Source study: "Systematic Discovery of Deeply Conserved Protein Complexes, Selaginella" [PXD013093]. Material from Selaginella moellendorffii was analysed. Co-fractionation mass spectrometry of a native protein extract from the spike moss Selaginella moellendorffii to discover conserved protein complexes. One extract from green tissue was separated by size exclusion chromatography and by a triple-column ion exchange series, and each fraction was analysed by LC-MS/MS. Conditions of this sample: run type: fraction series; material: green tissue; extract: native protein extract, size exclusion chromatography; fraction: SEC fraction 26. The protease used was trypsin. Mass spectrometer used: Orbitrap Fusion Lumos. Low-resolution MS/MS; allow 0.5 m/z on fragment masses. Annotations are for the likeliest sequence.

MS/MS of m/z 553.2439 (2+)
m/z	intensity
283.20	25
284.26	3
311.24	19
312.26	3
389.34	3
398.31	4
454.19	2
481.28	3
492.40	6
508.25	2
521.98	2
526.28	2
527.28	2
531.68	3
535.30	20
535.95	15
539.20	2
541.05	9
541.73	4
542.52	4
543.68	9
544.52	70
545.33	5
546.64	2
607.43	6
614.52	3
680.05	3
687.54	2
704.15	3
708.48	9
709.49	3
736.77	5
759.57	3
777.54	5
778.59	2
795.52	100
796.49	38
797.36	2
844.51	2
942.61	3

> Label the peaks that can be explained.
492.40 y4+, 607.43 y5+ +D, 708.48 y6+ +T, 795.52 y7+ +S, 942.61 y8+ +F, 311.24 b2+ +YF, 398.31 b3+ +S, 614.52 b5+ +TD, 844.51 b7+ +TE, 777.54 y7-H2O+, 481.28 b4-H2O+, 283.20 a2+, 687.54 a6+, 544.52 precursor-H2O++, 709.49 y6+ isotope, 778.59 y7-H2O+ isotope, 796.49 y7+ isotope

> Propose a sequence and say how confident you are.
1. YFSTDTESR (0.99)

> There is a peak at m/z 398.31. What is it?
The identity of the m/z 398.31 peak is b3+: the first 3 residues (YFS), charge 1+.

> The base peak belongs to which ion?
What appears at m/z 795.52 is y7+, namely the last 7 residues (STDTESR), charge 1+.